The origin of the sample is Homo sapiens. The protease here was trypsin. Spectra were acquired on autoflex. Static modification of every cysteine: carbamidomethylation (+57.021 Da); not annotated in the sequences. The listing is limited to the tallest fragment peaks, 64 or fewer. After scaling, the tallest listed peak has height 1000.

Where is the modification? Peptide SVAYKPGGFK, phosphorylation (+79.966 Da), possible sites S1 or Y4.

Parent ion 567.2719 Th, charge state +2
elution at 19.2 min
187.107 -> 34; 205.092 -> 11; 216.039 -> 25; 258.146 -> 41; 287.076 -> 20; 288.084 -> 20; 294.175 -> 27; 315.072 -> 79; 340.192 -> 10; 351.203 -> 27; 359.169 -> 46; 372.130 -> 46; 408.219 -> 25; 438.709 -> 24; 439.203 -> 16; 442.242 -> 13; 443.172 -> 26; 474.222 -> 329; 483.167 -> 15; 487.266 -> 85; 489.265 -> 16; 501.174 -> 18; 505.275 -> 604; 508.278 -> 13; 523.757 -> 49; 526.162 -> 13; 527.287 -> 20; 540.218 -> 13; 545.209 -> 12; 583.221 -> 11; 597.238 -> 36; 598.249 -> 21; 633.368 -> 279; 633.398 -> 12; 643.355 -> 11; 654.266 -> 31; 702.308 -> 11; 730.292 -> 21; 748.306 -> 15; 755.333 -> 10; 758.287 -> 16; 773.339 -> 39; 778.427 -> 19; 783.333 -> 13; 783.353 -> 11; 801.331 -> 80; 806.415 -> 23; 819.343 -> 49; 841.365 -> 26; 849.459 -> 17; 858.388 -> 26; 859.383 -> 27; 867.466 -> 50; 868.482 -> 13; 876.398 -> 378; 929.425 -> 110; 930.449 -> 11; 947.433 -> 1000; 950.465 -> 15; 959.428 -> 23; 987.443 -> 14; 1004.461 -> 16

site: Y4 | peptide: SVAY[Phospho]KPGGFK. The signal assigned to y8(2+) at 474.222, y7 at 876.398 and y8 at 947.433 is compatible with Y4 and not with S1.

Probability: 0.99
Matched peaks:
187.107 → b2
258.146 → b3
287.076 → AY[Phospho]-CO internal
315.072 → AY[Phospho] internal
351.203 → y3
359.169 → PGGF internal
372.130 → Y[Phospho]K internal
408.219 → y4
438.709 → y7(2+)
474.222 → y8(2+)
483.167 → b4-H2O
501.174 → b4
505.275 → y5
523.757 → y9(2+)
540.218 → AY[Phospho]KP internal
633.368 → y6
783.353 → b7
859.383 → y7-NH3
876.398 → y7
947.433 → y8
987.443 → b9